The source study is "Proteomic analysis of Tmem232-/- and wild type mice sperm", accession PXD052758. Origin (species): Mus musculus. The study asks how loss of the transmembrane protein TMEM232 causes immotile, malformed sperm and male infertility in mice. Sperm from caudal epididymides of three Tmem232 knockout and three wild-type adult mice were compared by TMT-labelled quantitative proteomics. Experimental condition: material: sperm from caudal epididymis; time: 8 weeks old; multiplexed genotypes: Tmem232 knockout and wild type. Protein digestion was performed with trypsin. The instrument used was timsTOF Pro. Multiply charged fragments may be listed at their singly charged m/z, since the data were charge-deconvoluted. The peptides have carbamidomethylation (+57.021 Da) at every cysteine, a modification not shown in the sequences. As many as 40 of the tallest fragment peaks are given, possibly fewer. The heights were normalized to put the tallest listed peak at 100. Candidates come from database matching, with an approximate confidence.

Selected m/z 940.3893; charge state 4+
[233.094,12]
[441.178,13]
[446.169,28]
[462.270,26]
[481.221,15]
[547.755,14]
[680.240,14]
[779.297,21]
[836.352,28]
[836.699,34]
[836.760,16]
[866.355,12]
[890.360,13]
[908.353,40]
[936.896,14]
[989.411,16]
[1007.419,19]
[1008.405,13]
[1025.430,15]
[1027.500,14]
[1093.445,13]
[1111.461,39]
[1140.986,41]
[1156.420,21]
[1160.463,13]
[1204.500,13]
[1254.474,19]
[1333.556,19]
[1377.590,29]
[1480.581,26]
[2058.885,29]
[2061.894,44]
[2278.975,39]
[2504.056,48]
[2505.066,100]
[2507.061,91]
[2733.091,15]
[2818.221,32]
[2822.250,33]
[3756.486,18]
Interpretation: EVKCDM(+15.99)EVSCPEGYTCCRLNTGAWGCCPFAK (highly likely)
PTMs: oxidation on M6 | Elemental formula: C154H236N44O52S7 | Calculated monoisotopic mass: 3757.5220 Da | Share of listed intensity explained: 42% | Bond coverage: 10 of 30 | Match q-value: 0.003 | Source protein: Progranulin (Grn, P28798) | Residues: 279-309 | Taxon: Mus musculus
Peak annotations:
b7-NH3++: 446.169
y4: 462.270
b6: 779.297
b7: 908.353
b8-H2O: 989.411
b8: 1007.419
y8-NH3: 1008.405
y8: 1025.430
y18++: 1111.461
y20++: 1204.500
b10: 1254.474
b12: 1480.581
y17: 2058.885
y19: 2278.975
y21: 2505.066